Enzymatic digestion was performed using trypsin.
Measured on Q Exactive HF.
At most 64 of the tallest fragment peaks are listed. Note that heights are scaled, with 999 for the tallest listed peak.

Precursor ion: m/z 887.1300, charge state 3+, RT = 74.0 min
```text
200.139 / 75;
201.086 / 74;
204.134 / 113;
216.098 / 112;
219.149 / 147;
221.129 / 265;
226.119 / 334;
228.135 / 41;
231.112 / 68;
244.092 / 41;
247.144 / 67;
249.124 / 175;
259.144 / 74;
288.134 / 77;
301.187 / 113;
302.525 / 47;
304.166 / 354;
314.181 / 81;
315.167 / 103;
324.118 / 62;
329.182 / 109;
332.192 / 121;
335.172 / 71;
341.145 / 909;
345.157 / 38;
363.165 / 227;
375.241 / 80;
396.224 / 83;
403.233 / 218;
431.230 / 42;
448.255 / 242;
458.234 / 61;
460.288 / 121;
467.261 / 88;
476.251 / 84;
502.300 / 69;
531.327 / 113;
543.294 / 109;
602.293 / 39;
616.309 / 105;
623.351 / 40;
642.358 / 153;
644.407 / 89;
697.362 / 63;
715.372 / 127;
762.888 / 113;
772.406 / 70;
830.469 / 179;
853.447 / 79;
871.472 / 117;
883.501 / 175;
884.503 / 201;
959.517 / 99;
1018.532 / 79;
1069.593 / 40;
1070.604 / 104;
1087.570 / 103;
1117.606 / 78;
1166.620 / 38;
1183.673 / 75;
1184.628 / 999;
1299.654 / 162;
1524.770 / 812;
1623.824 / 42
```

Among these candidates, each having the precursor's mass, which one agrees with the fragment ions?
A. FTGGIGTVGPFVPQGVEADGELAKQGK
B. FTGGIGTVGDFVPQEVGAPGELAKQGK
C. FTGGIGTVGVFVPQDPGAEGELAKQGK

C - FTGGIGTVGVFVPQDPGAEGELAKQGK. Matches among the b and y ions: 10 for A, 10 for B and 16 for C.

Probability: 99%
Explained peaks: 1184.63 is y12, 341.15 is int(PQD), 1524.77 is y15, 304.17 is int(GVF), 226.12 is int(PQ), 221.13 is a2, 448.26 is a5, 363.17 is b4, 403.23 is int(VGVF), 830.47 is y8, 249.12 is b2, 1299.65 is y13, 219.15 is int(VF-28), 715.37 is b8-18, 332.19 is y3, 460.29 is y4, 871.47 is b10-18, 762.89 is y15^2, 531.33 is y5, 204.13 is y2, 216.10 is int(TGG), 329.18 is int(TGGI), 616.31 is b7-18, 315.17 is y3-17, 1087.57 is y11, 959.52 is y9, 644.41 is y6, 476.25 is b5, 314.18 is y3-18, 1018.53 is b11-18, 1117.61 is b12-18, 288.13 is b3-18, 200.14 is int(AK), 201.09 is int(AE), 335.17 is a4, 772.41 is b9-18, 231.11 is b2-18, 247.14 is int(VF), 458.23 is b5-18, 1623.82 is y16, 244.09 is int(QD), 228.14 is int(GGI), 345.16 is b4-18, 1166.62 is y12-18